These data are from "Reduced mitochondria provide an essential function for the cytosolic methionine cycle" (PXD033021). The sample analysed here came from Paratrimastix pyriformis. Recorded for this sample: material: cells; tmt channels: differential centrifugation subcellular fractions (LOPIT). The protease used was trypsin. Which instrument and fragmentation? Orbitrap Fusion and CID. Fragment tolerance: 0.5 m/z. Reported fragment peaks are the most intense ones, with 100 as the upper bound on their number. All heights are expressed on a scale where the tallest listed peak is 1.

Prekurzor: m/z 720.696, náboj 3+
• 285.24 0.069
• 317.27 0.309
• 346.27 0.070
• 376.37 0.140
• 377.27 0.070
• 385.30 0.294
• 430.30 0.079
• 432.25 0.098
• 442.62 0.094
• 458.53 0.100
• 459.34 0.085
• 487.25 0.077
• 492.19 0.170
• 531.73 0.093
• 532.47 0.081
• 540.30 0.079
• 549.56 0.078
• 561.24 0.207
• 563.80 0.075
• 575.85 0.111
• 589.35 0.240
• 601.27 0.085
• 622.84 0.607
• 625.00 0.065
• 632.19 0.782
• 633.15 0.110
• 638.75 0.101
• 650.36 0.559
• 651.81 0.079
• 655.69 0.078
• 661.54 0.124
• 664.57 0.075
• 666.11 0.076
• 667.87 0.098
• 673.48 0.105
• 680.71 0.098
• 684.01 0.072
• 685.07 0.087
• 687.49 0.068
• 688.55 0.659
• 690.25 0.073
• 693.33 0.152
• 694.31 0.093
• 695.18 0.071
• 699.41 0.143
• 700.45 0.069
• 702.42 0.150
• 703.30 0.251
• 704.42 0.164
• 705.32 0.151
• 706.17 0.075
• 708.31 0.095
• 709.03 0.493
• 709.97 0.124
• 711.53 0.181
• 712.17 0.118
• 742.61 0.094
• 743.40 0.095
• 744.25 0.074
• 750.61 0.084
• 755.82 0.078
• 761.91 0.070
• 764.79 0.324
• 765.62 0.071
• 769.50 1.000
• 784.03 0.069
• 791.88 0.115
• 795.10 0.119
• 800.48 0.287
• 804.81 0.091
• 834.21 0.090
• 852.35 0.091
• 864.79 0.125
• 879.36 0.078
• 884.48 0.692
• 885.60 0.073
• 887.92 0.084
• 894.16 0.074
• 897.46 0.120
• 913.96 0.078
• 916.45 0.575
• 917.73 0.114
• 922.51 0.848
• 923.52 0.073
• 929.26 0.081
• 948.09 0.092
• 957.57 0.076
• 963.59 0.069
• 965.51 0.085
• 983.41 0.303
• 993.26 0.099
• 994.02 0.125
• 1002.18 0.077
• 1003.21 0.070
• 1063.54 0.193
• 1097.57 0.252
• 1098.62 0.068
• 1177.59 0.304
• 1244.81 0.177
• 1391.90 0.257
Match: (tmt)-SLGYAYVNFFHAEDAAR, 99%
Calculated monoisotopic mass: 2159.0639 Da
Share of listed intensity explained: 52%
Bonds covered: 11 of 16
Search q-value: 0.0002
Protein match: Polyadenylate-binding protein (PAPYR_3454, A0ABQ8UML7)
Position in protein: 577-593
Taxon: Paratrimastix pyriformis
Measured neutral mass: 2159.066 Da
Stretches of unproven order: S1-L2, A5-Y6, D14-R17
Explained peaks:
  769.50 y7+
  922.51 y16++ or b14++
  632.19 y6+
  884.48 b6+
  622.84 b9++
  916.45 y8+
  650.36 b4+
  764.79 b11++
  317.27 y3+ or b1+
  1177.59 y10+
  385.30 y7++
  800.48 b12++
  1097.57 b8+
  589.35 y10++
  561.24 y5+
  1063.54 y9+
  711.53 y12-H2O++
  1244.81 b9+
  633.15 y6+ M+1
  638.75 y11++
  432.25 y4+
  965.51 b7-H2O+
  532.47 y9++
  540.30 b8-H2O++
  430.30 b2+
  549.56 b8++
  487.25 b3+
  885.60 b6+ M+1
  687.49 b10-H2O++
  1098.62 b8+ M+1